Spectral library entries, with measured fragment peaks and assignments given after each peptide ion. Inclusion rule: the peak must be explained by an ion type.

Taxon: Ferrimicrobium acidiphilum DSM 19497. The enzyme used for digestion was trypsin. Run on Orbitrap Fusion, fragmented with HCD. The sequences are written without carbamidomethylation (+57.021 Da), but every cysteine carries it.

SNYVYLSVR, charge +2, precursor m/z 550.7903
Masse 136.075, Int. 0.22 <imm. Y>; Masse 175.120, Int. 0.10 <y1>; Masse 185.055, Int. 0.07 <b2-NH3>; Masse 202.082, Int. 0.42 <b2>; Masse 361.222, Int. 0.24 <y3>; Masse 365.147, Int. 0.23 <b3>; Masse 474.304, Int. 0.22 <y4>; Masse 637.369, Int. 1.00 <y5>;
Masse 736.438, Int. 0.60 <y6>; Masse 899.503, Int. 0.48 <y7>
Confidence: 0.99

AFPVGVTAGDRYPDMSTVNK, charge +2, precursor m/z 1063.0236
Masse 191.116, Int. 0.06 <a2>; Masse 261.155, Int. 0.21 <y2>; Masse 316.166, Int. 0.09 <b3>; Masse 353.218, Int. 0.08 <internal-PVGV>; Masse 461.273, Int. 0.09 <y4>; Masse 548.304, Int. 0.10 <y5>; Masse 571.324, Int. 0.08 <b6>; Masse 679.344, Int. 0.20 <y6>;
Masse 855.913, Int. 0.12 <y16²⁺>; Masse 856.410, Int. 0.14 <y16²⁺ isotope>; Masse 945.460, Int. 0.16 <y18-NH3²⁺>; Masse 953.969, Int. 1.00 <y18²⁺>; Masse 1027.512, Int. 0.07 <y19²⁺>; Masse 1054.507, Int. 0.20 <y9>; Masse 1210.566, Int. 0.12 <y10>; Masse 1234.629, Int. 0.15 <b12>;
Masse 1446.693, Int. 0.25 <b14>; Masse 1554.722, Int. 0.26 <y14>; Masse 1710.824, Int. 0.12 <y16>; Masse 1864.886, Int. 0.18 <b18>; Masse 1906.943, Int. 0.12 <y18>
Confidence: 0.99

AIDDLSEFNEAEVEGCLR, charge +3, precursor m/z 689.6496
Masse 157.133, Int. 0.23 <a2>; Masse 175.119, Int. 0.09 <y1>; Masse 185.128, Int. 0.16 <b2>; Masse 415.185, Int. 0.21 <b4>; Masse 505.257, Int. 0.74 <y4>; Masse 634.299, Int. 1.00 <y5>; Masse 733.369, Int. 0.76 <y6>; Masse 862.411, Int. 0.79 <y7>;
Masse 891.418, Int. 0.11 <b8>; Masse 933.449, Int. 0.50 <y8>; Masse 1005.451, Int. 0.13 <b9>; Masse 1062.495, Int. 0.18 <y9>; Masse 1134.494, Int. 0.26 <b10>; Masse 1176.520, Int. 0.13 <y10>; Masse 1316.569, Int. 0.11 <b12-H2O>; Masse 1334.555, Int. 0.20 <b12>
Confidence: 0.99